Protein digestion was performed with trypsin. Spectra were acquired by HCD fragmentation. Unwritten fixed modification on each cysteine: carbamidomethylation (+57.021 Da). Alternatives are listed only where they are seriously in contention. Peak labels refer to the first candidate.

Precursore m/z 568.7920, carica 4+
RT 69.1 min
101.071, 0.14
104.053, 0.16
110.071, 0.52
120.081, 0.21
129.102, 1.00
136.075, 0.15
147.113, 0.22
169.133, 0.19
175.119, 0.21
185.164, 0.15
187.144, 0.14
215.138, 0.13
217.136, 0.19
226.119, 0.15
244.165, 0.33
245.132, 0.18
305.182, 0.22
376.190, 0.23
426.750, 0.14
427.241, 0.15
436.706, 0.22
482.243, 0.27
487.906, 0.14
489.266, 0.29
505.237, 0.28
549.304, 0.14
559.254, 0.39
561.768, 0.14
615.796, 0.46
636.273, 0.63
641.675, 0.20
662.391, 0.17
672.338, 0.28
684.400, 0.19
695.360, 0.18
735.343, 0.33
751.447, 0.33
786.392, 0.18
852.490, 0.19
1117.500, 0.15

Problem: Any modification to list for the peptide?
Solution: No, there is none to report.

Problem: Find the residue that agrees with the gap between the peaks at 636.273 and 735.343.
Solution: Subtraction gives 99.070, which matches the residue mass of valine (V) (99.068).

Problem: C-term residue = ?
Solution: Arginine, R.

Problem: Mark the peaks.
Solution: imm(M) 104.053, imm(H) 110.071, y(1) 175.119, TL-CO internal 187.144, TL internal 215.138, ML-CO internal 217.136, ML internal 245.132, y(4) 376.190, y(8)(2+) 436.706, y(5) 505.237, y(11)(2+) 559.254, y(12)(2+) 615.796, y(6) 636.273, y(13)(2+) 672.338, y(7) 735.343, y(15)(2+) 786.392, y(11) 1117.500

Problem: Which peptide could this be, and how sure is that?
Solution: KTLDKDPMLLSGTHVMEGSGR
Reliability: confident, 99%
Alternative assignments: n/a